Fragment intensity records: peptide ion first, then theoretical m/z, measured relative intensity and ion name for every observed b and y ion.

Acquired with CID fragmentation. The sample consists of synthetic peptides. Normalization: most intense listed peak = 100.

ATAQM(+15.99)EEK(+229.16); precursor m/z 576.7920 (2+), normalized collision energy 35
```text
173.092,5% (b2)
244.129,2% (b3)
372.188,13% (b4)
376.276,100% (y1)
391.202,17% (y4++)
455.231,54% (y5++)
490.750,91% (y6++)
505.318,58% (y2)
519.223,27% (b5)
541.273,19% (y7++)
634.361,68% (y3)
648.266,23% (b6)
777.308,23% (b7)
781.396,73% (y4)
909.455,8% (y5)
980.492,9% (y6)
```

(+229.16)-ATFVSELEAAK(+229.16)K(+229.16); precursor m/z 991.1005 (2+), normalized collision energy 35
```text
301.207,9% (b1)
376.276,20% (y1)
402.255,25% (b2)
549.323,47% (b3)
559.371,11% (y6++)
623.892,1% (y7++)
648.392,56% (b4)
667.408,10% (y8++)
716.942,7% (y9++)
733.534,54% (y2)
735.424,27% (b5)
790.477,9% (y10++)
803.466,46% (b11++)
804.571,54% (y3)
841.000,37% (y11++)
864.466,64% (b6)
875.608,92% (y4)
1004.650,42% (y5)
1106.593,74% (b8)
1117.734,60% (y6)
1177.630,39% (b9)
1246.777,28% (y7)
1248.667,33% (b10)
1333.809,100% (y8)
1432.878,33% (y9)
1579.946,17% (y10)
1605.925,28% (b11)
1680.994,21% (y11)
```

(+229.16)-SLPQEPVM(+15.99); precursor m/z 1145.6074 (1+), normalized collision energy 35
```text
362.174,4% (y3)
430.286,16% (b2)
491.217,1% (y4)
655.398,13% (b4)
716.328,34% (y6)
784.440,100% (b5)
829.412,9% (y7)
881.493,4% (b6)
980.561,43% (b7)
```

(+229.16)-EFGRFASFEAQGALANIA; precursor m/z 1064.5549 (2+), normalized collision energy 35
```text
506.281,1% (b2)
563.303,2% (b3)
650.830,2% (b9++)
719.404,1% (b4)
750.378,4% (b11++)
778.888,8% (b12++)
814.407,26% (b13++)
828.457,2% (y9)
866.472,1% (b5)
870.949,13% (b14++)
885.452,2% (y17++)
906.468,39% (b15++)
937.509,5% (b6)
957.500,4% (y10)
963.489,100% (b16++)
1020.031,56% (b17++)
1024.541,5% (b7)
1171.610,4% (b8)
1191.600,2% (y12)
1300.652,8% (b9)
1371.689,3% (b10)
1499.748,7% (b11)
1556.770,2% (b12)
1627.807,3% (b13)
1740.891,2% (b14)
1769.897,2% (y17)
1811.928,1% (b15)
```

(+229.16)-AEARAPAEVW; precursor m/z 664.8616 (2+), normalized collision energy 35
```text
205.097,2% (y1)
301.207,4% (b1)
304.166,2% (y2)
364.716,2% (b5++)
413.243,1% (b6++)
430.250,16% (b2)
448.761,8% (b7++)
501.287,2% (b3)
513.282,100% (b8++)
514.762,1% (y9++)
562.817,51% (b9++)
601.298,4% (y5)
657.388,4% (b4)
728.425,4% (b5)
828.436,1% (y7)
896.515,2% (b7)
899.473,22% (y8)
1025.558,9% (b8)
1028.516,5% (y9)
1124.626,7% (b9)
```

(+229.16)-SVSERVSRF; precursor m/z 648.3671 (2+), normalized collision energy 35
```text
317.202,2% (b1)
394.727,2% (b5++)
409.219,1% (y3)
416.271,2% (b2)
487.777,3% (b7++)
503.303,2% (b3)
508.288,2% (y4)
565.828,100% (b8++)
632.345,13% (b4)
664.389,5% (y5)
788.446,3% (b5)
887.515,1% (b6)
974.547,3% (b7)
```

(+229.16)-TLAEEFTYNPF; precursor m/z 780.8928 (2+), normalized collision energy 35
```text
263.139,44% (y2)
377.182,20% (y3)
444.302,1% (b2)
515.339,3% (b3)
540.245,4% (y4)
641.293,13% (y5)
644.382,5% (b4)
773.424,4% (b5)
788.361,2% (y6)
917.404,2% (y7)
920.493,18% (b6)
1021.540,16% (b7)
1046.447,1% (y8)
1184.604,42% (b8)
1298.647,100% (b9)
```

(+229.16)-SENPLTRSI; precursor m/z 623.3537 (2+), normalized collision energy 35
```text
317.202,12% (b1)
446.245,46% (b2)
476.283,8% (y4)
514.290,100% (b7++)
557.806,33% (b8++)
560.288,79% (b3)
657.341,8% (b4)
686.420,38% (y6)
770.425,50% (b5)
800.462,54% (y7)
871.472,21% (b6)
929.505,12% (y8)
```

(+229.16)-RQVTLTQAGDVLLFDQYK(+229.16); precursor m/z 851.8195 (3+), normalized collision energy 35
```text
376.276,17% (y1)
414.269,1% (b5++)
465.250,2% (y5++)
521.792,3% (y6++)
528.822,4% (b7++)
539.339,22% (y2)
564.340,3% (b8++)
578.334,2% (y7++)
592.851,3% (b9++)
613.398,2% (b3)
650.365,71% (b10++)
667.398,28% (y3)
685.382,3% (y9++)
699.899,52% (b11++)
714.446,1% (b4)
749.411,1% (y11++)
756.441,60% (b12++)
782.425,36% (y4)
813.440,100% (y12++)
827.530,2% (b5)
886.517,34% (b14++)
928.578,5% (b6)
929.493,51% (y5)
944.031,33% (b15++)
1008.060,34% (b16++)
1042.577,27% (y6)
1056.636,2% (b7)
1089.591,29% (b17++)
1127.673,3% (b8)
1155.661,15% (y7)
1184.695,1% (b9)
1254.729,13% (y8)
1299.722,4% (b10)
1369.756,1% (y9)
1398.790,4% (b11)
1426.778,3% (y10)
1497.815,1% (y11)
1511.874,4% (b12)
1624.958,2% (b13)
1625.874,1% (y12)
```

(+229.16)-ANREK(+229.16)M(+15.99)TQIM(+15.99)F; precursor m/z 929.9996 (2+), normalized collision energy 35
```text
313.122,1% (y2)
426.206,4% (y3)
529.330,9% (b5++)
571.351,1% (b3)
580.306,1% (y7++)
602.847,1% (b6++)
644.828,4% (y8++)
653.371,8% (b7++)
655.312,1% (y5)
700.394,28% (b4)
717.400,41% (b8++)
722.878,4% (y9++)
773.942,100% (b9++)
802.347,7% (y6)
847.460,100% (b10++)
1057.652,11% (b5)
1159.605,13% (y7)
1204.687,4% (b6)
1288.648,1% (y8)
1305.735,4% (b7)
1433.793,5% (b8)
1546.878,5% (b9)
```

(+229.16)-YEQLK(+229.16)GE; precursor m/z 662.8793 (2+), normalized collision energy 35
```text
393.234,39% (b1)
466.766,1% (y6++)
522.276,73% (b2)
560.842,100% (b5++)
562.340,64% (y3)
589.353,77% (b6++)
650.335,38% (b3)
675.424,28% (y4)
763.419,30% (b4)
803.482,47% (y5)
932.525,58% (y6)
1177.698,1% (b6)
```

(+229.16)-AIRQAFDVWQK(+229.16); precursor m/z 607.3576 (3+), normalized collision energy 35
```text
285.700,3% (b3++)
301.207,1% (b1)
345.710,8% (y3++)
349.729,2% (b4++)
376.276,21% (y1)
385.248,2% (b5++)
414.291,2% (b2)
458.782,6% (b6++)
504.334,17% (y2)
516.295,100% (b7++)
565.830,16% (b8++)
570.393,1% (b3)
658.869,7% (b9++)
690.414,17% (y3)
722.899,12% (b10++)
760.433,3% (y10++)
789.482,43% (y4)
904.509,3% (y5)
1031.583,4% (b7)
1130.652,4% (b8)
1316.731,2% (b9)
```